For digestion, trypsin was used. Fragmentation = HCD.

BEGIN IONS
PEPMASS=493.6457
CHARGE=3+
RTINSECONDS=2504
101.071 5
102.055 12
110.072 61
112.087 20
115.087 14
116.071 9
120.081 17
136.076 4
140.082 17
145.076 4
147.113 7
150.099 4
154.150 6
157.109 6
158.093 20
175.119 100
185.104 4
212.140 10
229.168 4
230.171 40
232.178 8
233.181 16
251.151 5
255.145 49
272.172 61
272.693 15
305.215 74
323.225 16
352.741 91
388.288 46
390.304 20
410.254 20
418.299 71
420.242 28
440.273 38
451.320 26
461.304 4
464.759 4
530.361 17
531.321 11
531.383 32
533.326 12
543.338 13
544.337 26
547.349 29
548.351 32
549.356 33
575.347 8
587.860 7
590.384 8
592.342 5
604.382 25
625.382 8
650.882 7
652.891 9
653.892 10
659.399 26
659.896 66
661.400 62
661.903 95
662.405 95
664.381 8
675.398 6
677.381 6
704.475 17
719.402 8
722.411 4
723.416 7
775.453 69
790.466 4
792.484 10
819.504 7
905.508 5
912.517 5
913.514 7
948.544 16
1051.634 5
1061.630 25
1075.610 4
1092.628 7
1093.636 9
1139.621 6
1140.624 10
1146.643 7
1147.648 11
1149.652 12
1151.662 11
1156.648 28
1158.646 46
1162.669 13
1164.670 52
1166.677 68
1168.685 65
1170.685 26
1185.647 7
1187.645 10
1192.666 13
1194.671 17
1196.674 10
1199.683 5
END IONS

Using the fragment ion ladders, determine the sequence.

Neutral precursor mass: 1477.915 Da, from m/z 493.6457 at charge 3+.

Stepping through the y ions from the C-terminus, beginning from water plus a proton (19.018):
y1 175.119: +156.101 = R
y2 272.172: +97.053 = P
y3 704.475: +432.303 = K(+304.21)
y4 819.504: +115.029 = D
y5 948.544: +129.040 = E
y6 1061.630: +113.086 = L/I
Last y ion to MH+: 417.29 = L/I with the terminal +304.21

With a proton (1.007) as the starting point, the b ladder from the N-terminus reads:
b1 418.299: +417.292 = L/I with the terminal +304.21
b2 531.383: +113.084 = L/I
b4 775.453: +244.070 = maybe D + E, or M(+15.99) + P; order not shown
Step from the final b ion to the whole peptide (MH+ - H2O): 685.46 = residues left unassigned

The peptide matched here is [+304.2071]-LIEDK[+304.2071]PR; its mass is calculated as 1477.911 Da. The masses do not tell L from I, so that choice is not read from the ladders.

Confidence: near certain
Matched peaks: y1 = 175.119, y3 2+ = 352.741, whole tag = 305.215, b1 = 418.299, b4 = 775.453, y2 = 272.172, y2-NH3 = 255.145, b2 = 531.383, b5 2+ = 604.382, y6 = 1061.630, y4 2+ = 410.254, imm. R-NH3 = 112.087, a1 = 390.304, y1-NH3 = 158.093, y3 = 704.475, y5 = 948.544, imm. E = 102.055, y6 2+ = 531.321, y4 = 819.504, y1-H2O = 157.109, int. EDK[+304.2071] = 677.381, int. IEDK[+304.2071] = 790.466